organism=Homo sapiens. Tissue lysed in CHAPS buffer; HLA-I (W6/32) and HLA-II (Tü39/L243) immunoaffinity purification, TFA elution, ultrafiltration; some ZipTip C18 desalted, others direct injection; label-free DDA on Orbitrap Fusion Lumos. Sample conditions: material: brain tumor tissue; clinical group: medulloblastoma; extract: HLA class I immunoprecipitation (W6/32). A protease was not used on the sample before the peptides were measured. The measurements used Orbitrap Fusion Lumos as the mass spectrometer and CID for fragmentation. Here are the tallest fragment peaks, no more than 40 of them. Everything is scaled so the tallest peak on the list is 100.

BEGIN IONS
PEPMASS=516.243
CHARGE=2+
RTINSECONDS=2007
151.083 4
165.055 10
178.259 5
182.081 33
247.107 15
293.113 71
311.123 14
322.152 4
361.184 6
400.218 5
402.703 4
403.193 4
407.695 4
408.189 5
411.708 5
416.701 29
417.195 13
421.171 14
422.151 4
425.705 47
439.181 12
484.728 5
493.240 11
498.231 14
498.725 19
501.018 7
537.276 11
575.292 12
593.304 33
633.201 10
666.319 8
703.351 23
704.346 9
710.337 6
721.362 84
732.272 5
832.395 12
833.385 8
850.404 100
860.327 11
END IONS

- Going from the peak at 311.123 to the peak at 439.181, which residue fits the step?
  Subtraction gives 128.058, which matches the residue mass of glutamine (Q) (128.059).

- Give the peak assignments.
    182.081 y1 +Y
  311.123 y2 +E
  439.181 y3 +Q
  710.337 y6 +TGI
  322.152 b3 +SPH
  593.304 b6 +TGI
  721.362 b7 +Q
  361.184 b7 2+
  850.404 b8 +E
  425.705 b8 2+
  293.113 y2-H2O
  421.171 y3-H2O
  422.151 y3-NH3
  575.292 b6-H2O
  703.351 b7-H2O
  832.395 b8-H2O
  833.385 b8-NH3
  416.701 b8-H2O 2+
  417.195 b8-NH3 2+
  400.218 int(TGIQ)

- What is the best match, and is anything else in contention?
  SPHTGIQEY (0.99)

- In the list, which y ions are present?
  y1, y2, y3 and y6.

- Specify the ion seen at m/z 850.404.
  m/z 850.404 is due to b8, that is, the first 8 residues (SPHTGIQE), charge 1+.

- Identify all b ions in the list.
  b3, b6, b7 and b8.

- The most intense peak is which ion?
  The identity of the m/z 850.404 peak is b8: the first 8 residues (SPHTGIQE), charge 1+.